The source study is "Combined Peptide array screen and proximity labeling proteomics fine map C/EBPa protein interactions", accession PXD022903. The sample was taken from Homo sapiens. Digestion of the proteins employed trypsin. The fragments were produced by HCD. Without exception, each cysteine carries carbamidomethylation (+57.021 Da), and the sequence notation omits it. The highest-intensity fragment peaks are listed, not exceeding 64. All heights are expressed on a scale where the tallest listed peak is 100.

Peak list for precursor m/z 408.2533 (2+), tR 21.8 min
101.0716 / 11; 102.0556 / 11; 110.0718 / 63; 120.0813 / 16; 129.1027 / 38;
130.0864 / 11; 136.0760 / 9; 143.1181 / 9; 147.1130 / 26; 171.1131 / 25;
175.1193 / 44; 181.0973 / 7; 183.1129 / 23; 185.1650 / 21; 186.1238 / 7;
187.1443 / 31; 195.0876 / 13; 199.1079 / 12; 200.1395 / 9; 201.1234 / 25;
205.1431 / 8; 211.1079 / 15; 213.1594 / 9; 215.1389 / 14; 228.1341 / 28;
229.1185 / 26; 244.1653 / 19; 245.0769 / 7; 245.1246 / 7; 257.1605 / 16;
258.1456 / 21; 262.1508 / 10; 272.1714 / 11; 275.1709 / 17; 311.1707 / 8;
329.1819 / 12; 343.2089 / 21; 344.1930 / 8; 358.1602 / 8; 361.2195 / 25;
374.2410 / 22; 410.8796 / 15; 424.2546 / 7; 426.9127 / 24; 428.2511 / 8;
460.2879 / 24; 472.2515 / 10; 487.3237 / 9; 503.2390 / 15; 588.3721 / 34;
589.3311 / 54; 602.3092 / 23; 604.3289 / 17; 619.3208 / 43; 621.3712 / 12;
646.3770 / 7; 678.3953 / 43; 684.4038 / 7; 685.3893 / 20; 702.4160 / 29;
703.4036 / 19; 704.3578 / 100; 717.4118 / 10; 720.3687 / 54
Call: LNTLVQK, probability 99%
Mods: none
Error: +1.0 ppm
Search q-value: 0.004
Protein match: Transcriptional regulator ATRX (ATRX, P46100)
Residues: 11-17
Order taken from the database: none
Assignments: 101.07 -> immonium Q | 129.10 -> y1-H2O | 130.09 -> y1-NH3 | 147.11 -> y1 | 200.14 -> a2 | 211.11 -> b2-NH3 | 228.13 -> b2 | 244.17 -> y4^2+ | 257.16 -> y2-H2O | 258.15 -> y2-NH3 | 275.17 -> y2 | 311.17 -> b3-H2O | 329.18 -> b3 | 374.24 -> y3 | 424.25 -> b4-H2O | 428.25 -> internal-NTLV | 487.32 -> y4 | 588.37 -> y5 | 684.40 -> y6-H2O | 685.39 -> y6-NH3 | 702.42 -> y6